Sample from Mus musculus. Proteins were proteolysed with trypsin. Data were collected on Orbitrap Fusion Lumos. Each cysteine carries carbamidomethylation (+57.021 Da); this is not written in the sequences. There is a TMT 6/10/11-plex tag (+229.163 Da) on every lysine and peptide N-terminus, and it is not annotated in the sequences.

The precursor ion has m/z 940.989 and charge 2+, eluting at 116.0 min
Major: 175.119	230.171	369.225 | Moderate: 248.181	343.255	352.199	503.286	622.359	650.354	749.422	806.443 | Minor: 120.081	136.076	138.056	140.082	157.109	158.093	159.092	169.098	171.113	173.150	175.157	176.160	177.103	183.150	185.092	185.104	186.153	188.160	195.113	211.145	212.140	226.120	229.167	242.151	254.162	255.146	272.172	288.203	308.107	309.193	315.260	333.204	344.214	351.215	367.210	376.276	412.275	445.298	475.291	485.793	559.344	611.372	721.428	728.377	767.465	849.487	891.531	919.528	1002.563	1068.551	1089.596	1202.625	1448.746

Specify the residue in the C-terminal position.
R, arginine.

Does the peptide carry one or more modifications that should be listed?
Yes. To be listed: oxidation on M7.

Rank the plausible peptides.
1. LCFVGLM(ox)SMIDPPR - 95%
2. LCFVGLMSM(ox)IDPPR - 5%

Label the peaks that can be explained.
m/z 120.08: immonium F
m/z 157.11: y1-18
m/z 158.09: y1-17
m/z 171.11: internal GL
m/z 175.12: y1
m/z 195.11: internal PP
m/z 230.17: cleaved tag
m/z 254.16: y2-18
m/z 255.15: y2-17
m/z 272.17: y2
m/z 308.11: internal CF
m/z 315.26: a1
m/z 343.26: b1
m/z 351.22: y3-18
m/z 352.20: y3-17
m/z 369.23: y3
m/z 475.29: a2
m/z 503.29: b2
m/z 622.36: a3
m/z 650.35: b3
m/z 721.43: a4
m/z 728.38: y6
m/z 749.42: b4
m/z 806.44: b5
m/z 891.53: a6
m/z 919.53: b6
m/z 1002.56: b7-64
m/z 1068.55: y10-64
m/z 1089.60: b8-64
m/z 1448.75: b11-64

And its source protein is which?
Sodium/potassium-transporting ATPase subunit alpha-2 (Atp1a2, Q6PIE5), residues 580 to 593 (shared; other genes: 1).

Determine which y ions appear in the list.
y1, y2, y3 and y6.